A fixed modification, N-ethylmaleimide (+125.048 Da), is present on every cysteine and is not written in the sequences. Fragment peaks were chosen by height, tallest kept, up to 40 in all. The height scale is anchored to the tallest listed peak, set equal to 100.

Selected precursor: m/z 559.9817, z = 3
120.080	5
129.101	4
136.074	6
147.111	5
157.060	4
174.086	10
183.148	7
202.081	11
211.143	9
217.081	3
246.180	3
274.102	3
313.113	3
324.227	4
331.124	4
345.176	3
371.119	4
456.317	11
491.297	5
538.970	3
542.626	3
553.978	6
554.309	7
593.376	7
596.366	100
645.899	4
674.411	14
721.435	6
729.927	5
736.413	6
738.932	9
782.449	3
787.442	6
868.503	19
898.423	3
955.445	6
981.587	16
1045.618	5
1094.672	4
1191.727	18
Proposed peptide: NSEGVPLLFQHPIVK
Estimated confidence: 99%
Elemental formula: C78H124N20O21; Precursor error: -1.0 ppm; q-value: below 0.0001; Protein: Xylose reductase (FGENESH: predicted gene_11.74, A0A0K3CLY8); Protein's organism: Rhodotorula toruloides; Measured neutral mass: 1676.923 Da; Cleavage: one end was not made by the enzyme; Residues whose order the peaks leave open: P12-I13
Marked peaks:
120.080: Imm-F
129.101: y1-H2O
147.111: y1
174.086: a2
183.148: PL-CO internal
202.081: b2
211.143: PL internal
217.081: SE internal
246.180: y2
274.102: SEG internal
313.113: b3-H2O
324.227: PLL internal
331.124: b3
371.119: b4-NH3
456.317: y4
491.297: y8^2+
553.978: precursor-H2O^3+
554.309: precursor-NH3^3+
593.376: y5
596.366: y10^2+
645.899: y11^2+
674.411: y12^2+
721.435: y6
729.927: y13-H2O^2+
736.413: PLLFQH internal
738.932: y13^2+
782.449: y14^2+
868.503: y7
981.587: y8
1094.672: y9
1191.727: y10

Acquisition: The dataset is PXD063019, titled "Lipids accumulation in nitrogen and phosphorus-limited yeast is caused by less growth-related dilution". Organisms in this study: Yarrowia lipolytica and Rhodotorula toruloides. Experimental condition: strain: IFO0880; material: cells; method: label-free data-dependent acquisition, Orbitrap Fusion Lumos. The proteins were cleaved with trypsin. Fragmentation | HCD.